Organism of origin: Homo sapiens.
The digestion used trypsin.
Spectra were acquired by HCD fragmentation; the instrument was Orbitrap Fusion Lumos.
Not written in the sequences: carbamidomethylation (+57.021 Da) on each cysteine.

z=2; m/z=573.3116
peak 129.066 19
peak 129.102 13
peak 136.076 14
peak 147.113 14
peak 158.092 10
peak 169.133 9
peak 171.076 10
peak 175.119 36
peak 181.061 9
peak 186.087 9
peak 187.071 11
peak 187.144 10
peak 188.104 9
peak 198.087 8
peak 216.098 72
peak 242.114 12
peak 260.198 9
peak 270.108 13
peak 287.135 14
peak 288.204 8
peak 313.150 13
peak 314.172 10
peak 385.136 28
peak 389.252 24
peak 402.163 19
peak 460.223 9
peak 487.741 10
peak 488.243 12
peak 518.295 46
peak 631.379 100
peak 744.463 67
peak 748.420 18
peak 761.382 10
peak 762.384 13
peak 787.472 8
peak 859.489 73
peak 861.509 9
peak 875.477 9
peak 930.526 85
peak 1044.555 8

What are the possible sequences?
TNADIIETLR
Estimated probability: 99%

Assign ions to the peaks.
158.092 (y1-NH3) | 175.119 (y1) | 186.087 (internal NA) | 187.071 (internal AD) | 188.104 (a2) | 198.087 (b2-H2O) | 216.098 (b2) | 270.108 (b3-NH3) | 287.135 (b3) | 288.204 (y2) | 385.136 (b4-NH3) | 389.252 (y3) | 402.163 (b4) | 518.295 (y4) | 631.379 (y5) | 744.463 (y6) | 859.489 (y7) | 930.526 (y8)

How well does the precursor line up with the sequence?
Theory gives m/z 573.3117; the error is then -0.1 ppm.

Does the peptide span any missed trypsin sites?
No site was missed.

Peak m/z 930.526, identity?
The signal at m/z 930.526 is annotated y8: the last 8 residues (ADIIETLR), charge 1+.